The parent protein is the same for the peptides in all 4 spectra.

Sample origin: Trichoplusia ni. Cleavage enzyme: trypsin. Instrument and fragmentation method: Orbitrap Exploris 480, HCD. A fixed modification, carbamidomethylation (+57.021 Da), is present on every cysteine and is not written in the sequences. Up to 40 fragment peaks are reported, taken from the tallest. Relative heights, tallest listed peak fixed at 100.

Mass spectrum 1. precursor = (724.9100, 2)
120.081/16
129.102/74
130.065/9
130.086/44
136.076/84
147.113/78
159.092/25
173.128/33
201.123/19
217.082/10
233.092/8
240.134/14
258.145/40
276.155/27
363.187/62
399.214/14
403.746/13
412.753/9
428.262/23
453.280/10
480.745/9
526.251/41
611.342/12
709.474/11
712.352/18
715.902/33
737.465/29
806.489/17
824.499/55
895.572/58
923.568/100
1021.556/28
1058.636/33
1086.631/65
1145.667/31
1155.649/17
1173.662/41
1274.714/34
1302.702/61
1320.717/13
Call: SIARPLVSVYSEK, probability 0.99
Fragment annotation:
129.10 → y1-H2O
130.09 → y1-NH3
136.08 → imm(Y)
147.11 → y1
173.13 → a2
201.12 → b2
217.08 → internal SE
258.15 → y2-H2O
276.16 → y2
363.19 → y3
403.75 → b8-H2O²⁺
412.75 → b8²⁺
428.26 → b4
453.28 → b9-H2O²⁺
526.25 → y4
709.47 → a7
712.35 → y6
715.90 → prec-H2O²⁺
737.47 → b7
806.49 → b8-H2O
824.50 → b8
895.57 → a9
923.57 → b9
1021.56 → y9
1058.64 → a10
1086.63 → b10
1145.67 → a11
1155.65 → b11-H2O
1173.66 → b11
1274.71 → a12
1302.70 → b12

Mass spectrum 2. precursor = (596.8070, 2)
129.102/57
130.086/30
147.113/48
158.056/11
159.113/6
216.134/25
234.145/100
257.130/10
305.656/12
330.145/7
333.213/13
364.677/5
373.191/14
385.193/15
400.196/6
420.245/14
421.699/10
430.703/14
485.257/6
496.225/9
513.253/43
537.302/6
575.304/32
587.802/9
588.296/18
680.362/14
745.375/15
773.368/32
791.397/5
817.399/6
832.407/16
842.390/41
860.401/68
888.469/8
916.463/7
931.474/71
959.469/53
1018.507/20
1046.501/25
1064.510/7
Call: (+43.01)-NARQPYSVSK, probability 0.90
Fragment annotation:
129.10 → y1-H2O
130.09 → y1-NH3
147.11 → y1
158.06 → b1
216.13 → y2-H2O
234.15 → y2
305.66 → b5²⁺
333.21 → y3
385.19 → b3
420.25 → y4
421.70 → b7-H2O²⁺
430.70 → b7²⁺
485.26 → a4
496.23 → b4-NH3
513.25 → b4
587.80 → prec-H2O²⁺
588.30 → prec-NH3²⁺
680.36 → y6
745.38 → a6
773.37 → b6
791.40 → y7-NH3
832.41 → a7
842.39 → b7-H2O
860.40 → b7
931.47 → a8
959.47 → b8
1018.51 → a9
1046.50 → b9

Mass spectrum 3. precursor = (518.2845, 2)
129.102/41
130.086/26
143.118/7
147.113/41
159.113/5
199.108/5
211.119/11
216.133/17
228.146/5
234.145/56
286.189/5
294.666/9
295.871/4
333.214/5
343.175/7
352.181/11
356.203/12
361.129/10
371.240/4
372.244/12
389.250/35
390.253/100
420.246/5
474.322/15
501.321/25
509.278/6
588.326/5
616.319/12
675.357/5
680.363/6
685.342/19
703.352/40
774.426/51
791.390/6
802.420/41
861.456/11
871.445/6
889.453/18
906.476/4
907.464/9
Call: ARQPYSVSK, probability 0.99
Fragment annotation:
129.10 → y1-H2O
130.09 → y1-NH3
147.11 → y1
211.12 → b2-NH3
216.13 → y2-H2O
228.15 → b2
234.15 → y2
333.21 → y3
343.18 → b6-H2O²⁺
352.18 → b6²⁺
356.20 → b3
420.25 → y4
509.28 → prec-H2O²⁺
588.33 → a5
616.32 → b5
675.36 → a6
680.36 → y6
685.34 → b6-H2O
703.35 → b6
774.43 → a7
791.39 → y7-NH3
802.42 → b7
861.46 → a8
871.45 → b8-H2O
889.45 → b8

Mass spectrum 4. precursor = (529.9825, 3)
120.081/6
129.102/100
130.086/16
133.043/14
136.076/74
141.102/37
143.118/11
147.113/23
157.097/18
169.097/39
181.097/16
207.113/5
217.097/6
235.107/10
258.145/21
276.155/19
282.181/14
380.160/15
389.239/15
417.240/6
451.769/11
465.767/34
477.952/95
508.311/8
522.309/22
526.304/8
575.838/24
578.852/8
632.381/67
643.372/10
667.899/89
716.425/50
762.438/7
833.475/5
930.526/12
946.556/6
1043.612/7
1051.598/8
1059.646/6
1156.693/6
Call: GVPALVQARGHIIEK, probability 0.99
Fragment annotation:
129.10 → a2
130.09 → y1-NH3
141.10 → internal PA-CO
147.11 → y1
157.10 → b2
169.10 → internal PA
258.15 → y2-H2O
276.16 → y2
282.18 → internal PAL
389.24 → y3
477.95 → y13³⁺
526.30 → y9²⁺
575.84 → y10²⁺
632.38 → y11²⁺
667.90 → y12²⁺
716.43 → y13²⁺
1051.60 → y9

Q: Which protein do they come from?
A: 60S ribosomal protein L4 (LOC113508986, A0A7E5X5U8).

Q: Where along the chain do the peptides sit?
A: SIARPLVSVYSEK (4-16), NARQPYSVSK (50-59), ARQPYSVSK (51-59), GVPALVQARGHIIEK (135-149).

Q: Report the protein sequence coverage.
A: 9%, that is 38 of 435 residues.